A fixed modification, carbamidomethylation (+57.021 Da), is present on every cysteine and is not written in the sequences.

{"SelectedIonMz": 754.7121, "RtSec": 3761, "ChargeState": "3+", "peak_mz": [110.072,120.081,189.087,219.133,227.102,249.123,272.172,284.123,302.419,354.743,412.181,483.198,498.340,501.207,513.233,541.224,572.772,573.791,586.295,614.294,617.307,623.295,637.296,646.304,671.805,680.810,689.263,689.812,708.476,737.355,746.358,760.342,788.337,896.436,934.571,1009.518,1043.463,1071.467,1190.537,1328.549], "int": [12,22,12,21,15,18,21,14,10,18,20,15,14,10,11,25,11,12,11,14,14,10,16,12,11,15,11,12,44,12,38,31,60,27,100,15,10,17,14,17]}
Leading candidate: ADRGECVPGEQEPEPILIPR 0.90
Modified residues: only the fixed ones
Chemical formula: C96H156N28O33S
Precursor error: +1.5 ppm
Matched intensity: 47%
Bond coverage: 6 of 19
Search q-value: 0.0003
Observed mass: 2261.114 Da
Specificity: one end was not made by the enzyme
Assigned peaks:
- y2, 272.172
- PGE internal, 284.123
- y6++, 354.743
- PGEQ internal, 412.181
- y4, 498.340
- PGEQE internal, 541.224
- b6, 689.263
- y6, 708.476
- a7, 760.342
- b7, 788.337
- y8, 934.571
- b12, 1328.549

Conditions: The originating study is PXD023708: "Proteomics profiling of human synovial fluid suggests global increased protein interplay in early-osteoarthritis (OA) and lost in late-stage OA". The sample material stems from Homo sapiens. The study profiles the synovial fluid proteome of patients with late-stage knee osteoarthritis (arthroplasty), early knee osteoarthritis (arthroscopy for degenerative meniscal tear) and deceased controls without knee osteoarthritis. It examines differential expression and protein co-expression across the groups. Samples were measured mainly by data-independent acquisition, with some data-dependent runs. Experimental condition: material: synovial fluid; clinical group: knee osteoarthritis. Digestion was done with trypsin. Instrument: Q Exactive HF-X (fragmentation by HCD).